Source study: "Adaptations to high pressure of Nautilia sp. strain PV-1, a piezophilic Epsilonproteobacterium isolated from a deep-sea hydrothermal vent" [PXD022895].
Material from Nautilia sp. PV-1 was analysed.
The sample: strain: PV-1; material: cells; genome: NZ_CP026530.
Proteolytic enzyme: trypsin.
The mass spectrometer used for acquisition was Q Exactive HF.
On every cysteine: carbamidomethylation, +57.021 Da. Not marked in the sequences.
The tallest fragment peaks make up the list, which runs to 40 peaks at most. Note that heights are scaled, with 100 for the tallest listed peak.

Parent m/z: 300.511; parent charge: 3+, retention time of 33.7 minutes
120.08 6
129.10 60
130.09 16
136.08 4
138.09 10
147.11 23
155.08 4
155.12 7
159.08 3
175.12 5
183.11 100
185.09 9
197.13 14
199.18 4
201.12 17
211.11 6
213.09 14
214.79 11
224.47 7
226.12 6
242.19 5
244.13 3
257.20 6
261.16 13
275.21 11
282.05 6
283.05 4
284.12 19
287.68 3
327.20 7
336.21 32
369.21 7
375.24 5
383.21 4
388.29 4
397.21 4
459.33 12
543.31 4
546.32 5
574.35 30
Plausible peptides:
1. EVPDAIKK: high
Molecular formula: C40H70N10O13; Matched intensity: 51%; Cleavages seen: 6 of 7; Measured neutral mass: 898.511 Da
Labelled peaks: 147.11 is y1, 275.21 is y2, 388.29 is y3, 459.33 is y4, 574.35 is y5, 287.68 is y5 2+, 336.21 is y6 2+, 224.47 is y6 3+, 129.10 is y1-H2O, 130.09 is y1-NH3, 257.20 is y2-H2O, 327.20 is y6-H2O 2+, 211.11 is b2-H2O, 201.12 is a2, 284.12 is PDA internal, 397.21 is PDAI internal